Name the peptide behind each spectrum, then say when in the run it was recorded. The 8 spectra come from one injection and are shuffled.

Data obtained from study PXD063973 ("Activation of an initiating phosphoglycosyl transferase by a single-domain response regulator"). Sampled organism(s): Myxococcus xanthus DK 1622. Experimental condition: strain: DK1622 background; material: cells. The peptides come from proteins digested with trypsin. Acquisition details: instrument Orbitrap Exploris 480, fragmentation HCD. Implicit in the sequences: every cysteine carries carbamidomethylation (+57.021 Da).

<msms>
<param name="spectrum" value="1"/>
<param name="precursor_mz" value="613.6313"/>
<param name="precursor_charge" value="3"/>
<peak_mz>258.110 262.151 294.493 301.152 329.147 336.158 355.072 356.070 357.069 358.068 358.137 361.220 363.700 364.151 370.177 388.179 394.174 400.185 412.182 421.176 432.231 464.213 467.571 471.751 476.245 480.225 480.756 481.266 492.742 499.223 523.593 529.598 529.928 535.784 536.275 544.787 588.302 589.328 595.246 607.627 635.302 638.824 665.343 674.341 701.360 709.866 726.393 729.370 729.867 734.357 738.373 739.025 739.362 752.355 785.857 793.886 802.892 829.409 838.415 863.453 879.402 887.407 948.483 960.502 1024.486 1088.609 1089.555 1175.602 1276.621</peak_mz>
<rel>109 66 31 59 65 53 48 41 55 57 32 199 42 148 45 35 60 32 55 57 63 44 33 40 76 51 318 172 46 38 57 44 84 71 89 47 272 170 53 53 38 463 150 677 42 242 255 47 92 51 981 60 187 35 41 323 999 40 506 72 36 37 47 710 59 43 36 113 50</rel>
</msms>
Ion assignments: y15++ 802.89, y14++ 738.37, y8 960.50, y12++ 674.34, y16++ 838.42, y11++ 638.82, y15-H2O++ 793.89, y8++ 480.76, y10++ 588.30, y6 726.39, y13++ 709.87, y3 361.22, y5 589.33, y12-H2O++ 665.34, b3 364.15, y10 1175.60, int AEG 258.11, y14-NH3++ 729.87, y9-NH3++ 536.28, y4 476.25, y7 863.45, y9-H2O++ 535.78, y2 262.15, int AEGA 329.15, y7++ 432.23, int GAAT 301.15, b4 421.18, a3 336.16, prec-H2O+++ 607.63, y9++ 544.79, y14-H2O++ 729.37, y13-NH3++ 701.36, y6++ 363.70, y16-H2O++ 829.41, y8-H2O++ 471.75
Candidates, best first:
1. YAEGAATSQPHHLDVSR - 99%
tR = 11.8 min

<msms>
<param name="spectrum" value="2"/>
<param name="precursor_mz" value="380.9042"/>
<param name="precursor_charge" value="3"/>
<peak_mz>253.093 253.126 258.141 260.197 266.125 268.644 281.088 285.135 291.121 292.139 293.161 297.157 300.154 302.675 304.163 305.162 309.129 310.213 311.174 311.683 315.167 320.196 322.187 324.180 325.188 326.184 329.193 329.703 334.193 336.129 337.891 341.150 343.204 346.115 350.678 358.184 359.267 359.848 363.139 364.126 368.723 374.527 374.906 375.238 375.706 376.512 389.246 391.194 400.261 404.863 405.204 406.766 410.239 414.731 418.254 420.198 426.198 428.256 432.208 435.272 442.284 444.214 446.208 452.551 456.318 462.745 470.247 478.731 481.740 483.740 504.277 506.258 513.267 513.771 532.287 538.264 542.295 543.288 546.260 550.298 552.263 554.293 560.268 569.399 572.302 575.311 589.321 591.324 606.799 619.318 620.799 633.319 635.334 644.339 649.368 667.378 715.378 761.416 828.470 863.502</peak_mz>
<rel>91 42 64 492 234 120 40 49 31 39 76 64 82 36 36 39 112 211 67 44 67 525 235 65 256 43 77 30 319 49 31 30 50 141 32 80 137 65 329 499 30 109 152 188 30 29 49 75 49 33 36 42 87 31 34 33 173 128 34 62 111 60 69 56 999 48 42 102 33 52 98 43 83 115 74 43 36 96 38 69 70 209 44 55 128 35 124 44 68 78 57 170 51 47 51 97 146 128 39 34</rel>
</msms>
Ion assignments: y4 456.32, y2 260.20, b6-H2O++ 334.19, int LPV 310.21, b5-H2O 554.29, prec-H2O+++ M+1 375.24, b4-H2O 426.20, prec-H2O+++ 374.91, y3 359.27, b5 572.30, y8++ 442.28, b6-H2O 667.38, int KAD 315.17, b3-H2O 311.17, b2 258.14, b4 444.21, y5 569.40, y7++ 406.77, b8-H2O 863.50, y9+++ 337.89
Candidates, best first:
1. EKADKLPVLK - 99%
Likely also present: ITYKELSER, 3+, precursor 380.21. Ions: y2 304.16, y3 391.19, y4 504.28, y5 633.32, y6 761.42
tR = 14.7 min

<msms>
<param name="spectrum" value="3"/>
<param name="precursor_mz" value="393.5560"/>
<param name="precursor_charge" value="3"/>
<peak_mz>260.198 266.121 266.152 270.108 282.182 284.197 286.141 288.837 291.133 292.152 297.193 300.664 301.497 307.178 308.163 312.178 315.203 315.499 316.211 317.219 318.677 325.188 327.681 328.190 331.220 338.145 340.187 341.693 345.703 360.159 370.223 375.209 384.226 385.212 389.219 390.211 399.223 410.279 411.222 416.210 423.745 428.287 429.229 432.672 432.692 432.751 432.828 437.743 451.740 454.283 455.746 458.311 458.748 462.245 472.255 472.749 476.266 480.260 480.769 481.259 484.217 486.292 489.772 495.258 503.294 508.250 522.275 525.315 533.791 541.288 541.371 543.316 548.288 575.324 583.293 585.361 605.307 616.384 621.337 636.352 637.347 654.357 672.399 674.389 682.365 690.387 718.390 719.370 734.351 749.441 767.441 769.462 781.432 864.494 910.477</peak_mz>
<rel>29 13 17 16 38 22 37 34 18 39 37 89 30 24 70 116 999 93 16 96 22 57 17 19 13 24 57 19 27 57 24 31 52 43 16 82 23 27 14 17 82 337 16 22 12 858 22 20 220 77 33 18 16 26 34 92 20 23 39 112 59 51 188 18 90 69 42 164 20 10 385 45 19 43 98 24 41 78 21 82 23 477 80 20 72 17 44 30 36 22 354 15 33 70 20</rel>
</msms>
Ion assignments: y8++ 432.75, y7 767.44, y9++ 489.77, y5 525.32, y9-NH3++ 481.26, y3 317.22, y8-H2O++ 423.75, y6-H2O 636.35, y8 864.49, int PLE 340.19, int LNP 325.19, y7++ 384.23, int PLEAHG 605.31, y9-H2O++ 480.77, y8+++ 288.84, y2 260.20, int EAH 338.15, y6-H2O++ 318.68, y6++ 327.68, int PLEA 411.22
Candidates, best first:
1. SLNPLEAHGLK - 99%
tR = 19.6 min

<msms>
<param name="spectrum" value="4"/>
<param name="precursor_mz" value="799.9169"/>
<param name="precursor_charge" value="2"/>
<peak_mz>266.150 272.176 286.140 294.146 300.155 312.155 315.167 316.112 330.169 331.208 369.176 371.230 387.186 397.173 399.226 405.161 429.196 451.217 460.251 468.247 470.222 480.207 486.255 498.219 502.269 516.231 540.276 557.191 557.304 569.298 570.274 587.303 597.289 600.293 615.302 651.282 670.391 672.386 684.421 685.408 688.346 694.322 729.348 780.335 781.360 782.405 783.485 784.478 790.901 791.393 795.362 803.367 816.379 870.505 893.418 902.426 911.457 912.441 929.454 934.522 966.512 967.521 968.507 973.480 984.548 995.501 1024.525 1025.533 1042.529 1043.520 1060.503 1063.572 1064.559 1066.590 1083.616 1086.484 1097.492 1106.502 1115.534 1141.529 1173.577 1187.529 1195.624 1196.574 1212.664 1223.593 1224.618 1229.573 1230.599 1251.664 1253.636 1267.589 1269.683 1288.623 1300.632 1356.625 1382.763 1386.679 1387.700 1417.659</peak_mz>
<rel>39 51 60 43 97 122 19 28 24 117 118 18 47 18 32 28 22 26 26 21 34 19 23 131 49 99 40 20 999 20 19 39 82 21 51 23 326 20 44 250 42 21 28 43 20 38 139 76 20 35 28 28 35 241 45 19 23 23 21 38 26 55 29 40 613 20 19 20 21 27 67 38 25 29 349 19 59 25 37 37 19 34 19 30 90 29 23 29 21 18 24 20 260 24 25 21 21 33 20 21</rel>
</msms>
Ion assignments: y5 557.30, y9 984.55, y10 1083.62, y6 670.39, y12 1269.68, y8 870.51, y7 783.49, b5-H2O 498.22, b3-H2O 312.16, b4-H2O 369.18, y3 331.21, b5 516.23, int LGE 300.16, y11 1212.66, b6-H2O 597.29, int GEV 286.14, y9-NH3 967.52, b6 615.30, b4 387.19, y5-NH3 540.28, a6 587.30, b8 816.38, int LGEV 399.23, y10-NH3 1066.59, b7 729.35, y4 460.25, b3 330.17, b9-H2O 911.46, b9-NH3 912.44, b10 1042.53, y13 1382.76, b9 929.45, b10-NH3 1025.53, int NSL 315.17, b10-H2O 1024.53, y11-NH3 1195.62, y12-H2O 1251.66
Candidates, best first:
1. ESLGEVNSLLPEGVR - 90%
tR = 29.4 min

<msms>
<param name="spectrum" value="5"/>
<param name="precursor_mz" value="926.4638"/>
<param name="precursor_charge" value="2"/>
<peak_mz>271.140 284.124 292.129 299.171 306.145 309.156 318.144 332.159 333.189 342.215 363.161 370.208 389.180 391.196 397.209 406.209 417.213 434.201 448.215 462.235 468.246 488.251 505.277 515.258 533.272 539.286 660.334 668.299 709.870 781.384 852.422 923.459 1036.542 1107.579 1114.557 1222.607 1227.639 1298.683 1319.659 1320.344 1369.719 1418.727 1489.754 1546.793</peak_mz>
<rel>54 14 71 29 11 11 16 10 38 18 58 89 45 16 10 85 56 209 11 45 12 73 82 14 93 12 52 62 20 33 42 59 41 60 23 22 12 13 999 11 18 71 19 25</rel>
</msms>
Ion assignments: y13 1319.66, b5 434.20, b6 533.27, a5 406.21, a6 505.28, int AYG 292.13, y14 1418.73, y6 668.30, y11 1107.58, y9 923.46, y13++ 660.33, y9++ 462.24, y8 852.42, y10 1036.54, y3 333.19, y7 781.38, y16 1546.79, y12 1222.61, y14++ 709.87, y15 1489.75, int YGAV 391.20, b6-H2O 515.26, int PDA 284.12, int PDALA 468.25, int PDALAA 539.29, b3 306.15, y4 448.22, int PDAL 397.21
Candidates, best first:
1. AAYGAVPDALAALGYDSAR - 99%
tR = 33.6 min

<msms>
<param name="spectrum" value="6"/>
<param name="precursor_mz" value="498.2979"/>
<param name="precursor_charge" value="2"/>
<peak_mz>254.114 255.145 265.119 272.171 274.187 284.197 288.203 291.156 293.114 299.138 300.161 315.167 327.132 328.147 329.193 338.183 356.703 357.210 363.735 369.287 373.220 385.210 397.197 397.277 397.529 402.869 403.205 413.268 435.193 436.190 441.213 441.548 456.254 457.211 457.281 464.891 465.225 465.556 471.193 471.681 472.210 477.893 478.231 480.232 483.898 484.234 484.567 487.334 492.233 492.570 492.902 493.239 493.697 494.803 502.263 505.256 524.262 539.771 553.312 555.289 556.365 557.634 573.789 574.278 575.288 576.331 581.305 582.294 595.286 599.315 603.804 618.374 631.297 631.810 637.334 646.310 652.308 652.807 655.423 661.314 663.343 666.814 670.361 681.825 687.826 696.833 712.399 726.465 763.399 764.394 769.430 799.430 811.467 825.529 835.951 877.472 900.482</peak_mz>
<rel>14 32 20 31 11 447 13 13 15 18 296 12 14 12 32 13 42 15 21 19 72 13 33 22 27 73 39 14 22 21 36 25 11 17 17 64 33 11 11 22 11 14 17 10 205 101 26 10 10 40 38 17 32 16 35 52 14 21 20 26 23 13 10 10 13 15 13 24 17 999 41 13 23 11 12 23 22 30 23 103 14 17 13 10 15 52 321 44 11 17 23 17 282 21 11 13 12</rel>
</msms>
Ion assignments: y5 599.32, b3 284.20, y6 712.40, y5++ 300.16, y7 811.47, y3 373.22, y6++ 356.70, y4 502.26, y2-NH3 255.15, y2 272.17, y5-NH3 582.29, b4 397.28, a4 369.29, y5-H2O 581.31, y5-H2O++ 291.16, int PET 328.15
Candidates, best first:
1. ALVLPETPR - 99%
Likely also present: GGVEYYVAVVKPGR, 3+, precursor 498.61. Ions: y3 329.19, y6 655.42, y7 726.47, y8 825.53
tR = 22.8 min

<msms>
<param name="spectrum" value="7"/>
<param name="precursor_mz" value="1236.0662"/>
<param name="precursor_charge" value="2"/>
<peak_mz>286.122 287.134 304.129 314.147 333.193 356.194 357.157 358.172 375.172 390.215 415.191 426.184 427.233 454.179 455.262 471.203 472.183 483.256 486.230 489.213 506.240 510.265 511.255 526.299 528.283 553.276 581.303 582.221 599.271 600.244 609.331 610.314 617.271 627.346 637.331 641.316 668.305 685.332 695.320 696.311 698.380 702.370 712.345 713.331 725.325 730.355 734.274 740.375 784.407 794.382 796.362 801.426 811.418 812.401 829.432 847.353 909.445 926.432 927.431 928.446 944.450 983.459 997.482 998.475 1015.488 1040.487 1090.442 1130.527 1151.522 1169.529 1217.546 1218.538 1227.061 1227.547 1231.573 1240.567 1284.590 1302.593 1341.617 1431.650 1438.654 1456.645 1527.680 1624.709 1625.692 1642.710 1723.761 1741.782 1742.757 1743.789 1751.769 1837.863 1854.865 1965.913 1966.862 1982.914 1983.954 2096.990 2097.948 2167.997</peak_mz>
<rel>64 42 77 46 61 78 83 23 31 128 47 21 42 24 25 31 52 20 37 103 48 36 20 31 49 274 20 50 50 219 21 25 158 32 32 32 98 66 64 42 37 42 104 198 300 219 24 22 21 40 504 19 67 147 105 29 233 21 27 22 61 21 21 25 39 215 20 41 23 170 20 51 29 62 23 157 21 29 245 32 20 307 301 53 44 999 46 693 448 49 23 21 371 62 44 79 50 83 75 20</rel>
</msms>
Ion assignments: y15 1642.71, y16 1741.78, y7 796.36, y17 1854.87, y13 1456.65, y14 1527.68, y6 725.33, y4 553.28, y12 1341.62, y8 909.45, b7 730.36, b6-NH3 600.24, y9 1040.49, b7-NH3 713.33, y10 1169.53, b6 617.27, y11 1240.57, b8-NH3 812.40, y3 390.22, b8 829.43, b7-H2O 712.35, b5 489.21, y5 668.31, b4-H2O 357.16, y18 1982.91, int NQL 356.19, b3 304.13, b8-H2O 811.42, b3-H2O 286.12, y18-NH3 1965.91, prec-NH3++ 1227.55, y2 333.19, b9 944.45, y15-H2O 1624.71, b5-NH3 472.18, int TANQ 415.19, y16-H2O 1723.76, int ANQ 314.15, y15-NH3 1625.69, int TAN 287.13, int ANQL 427.23, b11 1130.53, b10 1015.49, b14 1431.65, b5-H2O 471.20, b4 375.17, prec-H2O++ 1227.06, b13 1302.59, b9-NH3 927.43, int NQLV 455.26, int ATAN 358.17, y10-H2O 1151.52, b12 1231.57, y18-NH3++ 983.46, b9-H2O 926.43, b10-H2O 997.48, b13-H2O 1284.59, y20 2168.00, a8 801.43
Candidates, best first:
1. MATANQLVDADTAEMIAGDYGWK - 99%
tR = 34.7 min

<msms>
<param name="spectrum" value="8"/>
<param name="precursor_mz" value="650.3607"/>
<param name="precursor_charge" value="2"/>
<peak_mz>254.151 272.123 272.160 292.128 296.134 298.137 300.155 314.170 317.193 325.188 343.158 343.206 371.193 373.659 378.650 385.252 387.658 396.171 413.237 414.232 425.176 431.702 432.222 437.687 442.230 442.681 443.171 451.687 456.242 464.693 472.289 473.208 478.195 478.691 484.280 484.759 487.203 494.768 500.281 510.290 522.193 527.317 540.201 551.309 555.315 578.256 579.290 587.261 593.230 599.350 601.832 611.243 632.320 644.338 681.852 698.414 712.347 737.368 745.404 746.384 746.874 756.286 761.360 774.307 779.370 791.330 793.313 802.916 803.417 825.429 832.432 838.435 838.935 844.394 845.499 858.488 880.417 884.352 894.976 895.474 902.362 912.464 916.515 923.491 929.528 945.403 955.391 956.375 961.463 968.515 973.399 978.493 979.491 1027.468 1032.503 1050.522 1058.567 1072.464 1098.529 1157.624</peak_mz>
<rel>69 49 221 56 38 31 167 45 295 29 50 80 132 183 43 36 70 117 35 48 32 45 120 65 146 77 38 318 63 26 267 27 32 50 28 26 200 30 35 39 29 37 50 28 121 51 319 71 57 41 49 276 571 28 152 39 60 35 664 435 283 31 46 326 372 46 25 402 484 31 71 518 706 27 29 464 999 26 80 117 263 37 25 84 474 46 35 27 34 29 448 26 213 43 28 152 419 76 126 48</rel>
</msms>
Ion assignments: y6 745.40, y5 632.32, y8 929.53, y7 858.49, y9 1058.57, y4 472.29, int AVE 300.16, b5 442.23, b4 371.19, b6 555.32, a5 414.23, int EAL 314.17, a6 527.32, int VEAL 413.24
Candidates, best first:
1. AAVEALICPSLR - 99%
Likely also present: TGHEDAYQAVTEAFDAAR, 3+, precursor 651.30. Ions: b3 296.13, y3 317.19, b4 425.18, y4 432.22, y5 579.29, b6 611.24, b7 774.31, y7 779.37, y8 880.42, b8 902.36, b9 973.40, y9 979.49, y10 1050.52, b10 1072.46
tR = 27.8 min